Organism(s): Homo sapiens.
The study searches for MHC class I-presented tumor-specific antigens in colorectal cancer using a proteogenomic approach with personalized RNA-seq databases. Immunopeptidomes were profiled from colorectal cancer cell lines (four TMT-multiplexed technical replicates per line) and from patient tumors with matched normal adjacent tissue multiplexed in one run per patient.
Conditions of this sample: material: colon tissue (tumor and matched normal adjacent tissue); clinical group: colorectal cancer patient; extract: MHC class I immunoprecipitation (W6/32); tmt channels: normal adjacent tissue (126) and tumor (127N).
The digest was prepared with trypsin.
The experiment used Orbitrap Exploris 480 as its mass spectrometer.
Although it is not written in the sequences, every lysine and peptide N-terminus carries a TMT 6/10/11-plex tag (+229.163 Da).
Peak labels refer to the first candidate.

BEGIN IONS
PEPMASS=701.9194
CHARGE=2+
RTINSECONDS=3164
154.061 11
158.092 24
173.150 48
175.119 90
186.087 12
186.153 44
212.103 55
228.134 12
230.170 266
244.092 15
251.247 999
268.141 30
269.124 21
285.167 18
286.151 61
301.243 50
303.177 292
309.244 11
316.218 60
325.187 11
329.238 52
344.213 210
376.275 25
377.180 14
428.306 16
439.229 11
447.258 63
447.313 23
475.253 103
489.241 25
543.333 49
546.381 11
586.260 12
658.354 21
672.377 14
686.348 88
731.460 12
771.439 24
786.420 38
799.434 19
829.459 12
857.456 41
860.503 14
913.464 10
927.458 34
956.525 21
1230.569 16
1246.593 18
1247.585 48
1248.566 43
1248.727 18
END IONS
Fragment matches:
376.275 y1 +K
447.313 y2 +A
546.381 y3 +V
731.460 y5 +NA
860.503 y6 +E
329.238 b1 +V
428.306 b2 +V
543.333 b3 +D
672.377 b4 +E
786.420 b5 +N
857.456 b6 +A
956.525 b7 +V
301.243 a1
829.459 a6
230.170 intact tag
Best hit: VVDENAVAK [strong]
PTMs: only the fixed ones | Elemental formula: C56[13C]8H109N13[15N]2O19 | Theoretical neutral mass: 1401.8233 Da | Share of listed intensity explained: 20% | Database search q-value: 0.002 | Order not fixed by the main ion series: none